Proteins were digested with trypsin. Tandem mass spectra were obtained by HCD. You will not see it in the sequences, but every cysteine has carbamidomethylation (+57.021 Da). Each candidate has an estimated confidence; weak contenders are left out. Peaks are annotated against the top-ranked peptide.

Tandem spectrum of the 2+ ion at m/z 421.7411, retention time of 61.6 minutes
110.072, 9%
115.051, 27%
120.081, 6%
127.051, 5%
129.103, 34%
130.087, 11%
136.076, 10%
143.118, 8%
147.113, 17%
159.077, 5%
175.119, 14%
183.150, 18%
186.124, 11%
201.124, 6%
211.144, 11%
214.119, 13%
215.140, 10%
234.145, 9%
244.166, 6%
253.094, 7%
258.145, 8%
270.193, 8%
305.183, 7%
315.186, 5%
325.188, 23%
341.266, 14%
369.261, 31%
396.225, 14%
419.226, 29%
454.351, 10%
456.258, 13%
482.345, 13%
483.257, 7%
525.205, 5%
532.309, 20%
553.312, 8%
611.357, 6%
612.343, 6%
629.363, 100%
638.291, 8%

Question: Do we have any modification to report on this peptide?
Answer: Yes: carbamylation on the N-terminus.

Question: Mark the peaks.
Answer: 115.05 b1 | 129.10 y1-H2O | 130.09 y1-NH3 | 147.11 y1 | 159.08 internal AS | 183.15 internal PL-CO | 186.12 a2 | 211.14 internal PL | 214.12 b2 | 234.15 y2 | 258.15 y5-NH3^2 | 305.18 y3 | 315.19 y6^2 | 325.19 internal PLN | 396.23 internal PLNA | 419.23 y4 | 483.26 internal PLNAS | 532.31 y5 | 611.36 y6-H2O | 629.36 y6

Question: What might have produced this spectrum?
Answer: (carb)-AVPLNASK, 0.99

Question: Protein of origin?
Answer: Vesicle-associated membrane protein-associated protein A (VAPA, Q9P0L0), residues 147 to 154.

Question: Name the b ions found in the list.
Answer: b1 and b2.